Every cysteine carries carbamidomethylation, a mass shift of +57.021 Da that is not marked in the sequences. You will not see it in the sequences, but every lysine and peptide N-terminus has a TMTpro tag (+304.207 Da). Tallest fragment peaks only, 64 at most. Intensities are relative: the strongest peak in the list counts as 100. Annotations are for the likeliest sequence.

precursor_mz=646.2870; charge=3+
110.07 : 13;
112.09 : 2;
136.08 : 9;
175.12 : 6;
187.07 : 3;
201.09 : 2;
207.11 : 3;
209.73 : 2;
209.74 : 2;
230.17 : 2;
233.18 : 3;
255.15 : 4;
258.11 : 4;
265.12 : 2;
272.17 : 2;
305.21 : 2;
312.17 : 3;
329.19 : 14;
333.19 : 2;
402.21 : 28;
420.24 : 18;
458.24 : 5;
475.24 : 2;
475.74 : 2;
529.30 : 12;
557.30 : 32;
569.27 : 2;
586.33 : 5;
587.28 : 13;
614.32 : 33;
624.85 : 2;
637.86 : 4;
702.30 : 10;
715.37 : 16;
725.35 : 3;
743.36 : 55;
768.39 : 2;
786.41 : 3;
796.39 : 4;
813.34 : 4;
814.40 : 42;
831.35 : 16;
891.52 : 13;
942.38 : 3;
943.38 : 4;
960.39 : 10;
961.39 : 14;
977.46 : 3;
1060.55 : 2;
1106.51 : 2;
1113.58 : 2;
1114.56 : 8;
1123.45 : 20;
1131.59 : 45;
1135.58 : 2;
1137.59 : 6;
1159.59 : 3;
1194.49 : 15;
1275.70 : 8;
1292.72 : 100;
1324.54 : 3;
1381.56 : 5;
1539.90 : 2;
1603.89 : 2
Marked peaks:
y1: 175.12
y2: 272.17
y3: 329.19
y4: 458.24
y5: 587.28
y6: 702.30
y7: 831.35
y8: 960.39
y9: 1123.45
y10: 1194.49
b1: 420.24
b2: 557.30
b3: 614.32
b4: 743.36
b5: 814.40
b6: 977.46
b7: 1106.51
y2-NH3: 255.15
y3-NH3: 312.17
y5-H2O: 569.27
y7-H2O: 813.34
y8-H2O: 942.38
b4-H2O: 725.35
b5-H2O: 796.39
a2: 529.30
a3: 586.33
a4: 715.37
a5: 786.41
int. GE: 187.07
int. EA: 201.09
int. GEA: 258.11
immonium H: 110.07
immonium R-NH3: 112.09
immonium Y: 136.08
whole tag: 305.21
Peptide: N[Deamidated]HGEAYEEDEEGPR
Confidence: 0.99
Error: -0.8 ppm | Bond coverage: 13 of 13 | Protein's organism: Python bivittatus

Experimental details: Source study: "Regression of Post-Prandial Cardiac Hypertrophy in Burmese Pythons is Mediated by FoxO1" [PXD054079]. Organism of origin: Python bivittatus. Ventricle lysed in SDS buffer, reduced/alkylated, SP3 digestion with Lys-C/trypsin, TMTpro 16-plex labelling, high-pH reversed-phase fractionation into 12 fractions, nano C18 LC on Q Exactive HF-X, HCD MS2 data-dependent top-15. Conditions of this sample: material: heart ventricle tissue; mixed: pooled feeding timepoints (TMT multiplex). The proteins had been digested by trypsin. The data come from Q Exactive HF-X. Charge deconvolution was applied to those fragments whose charge was readable.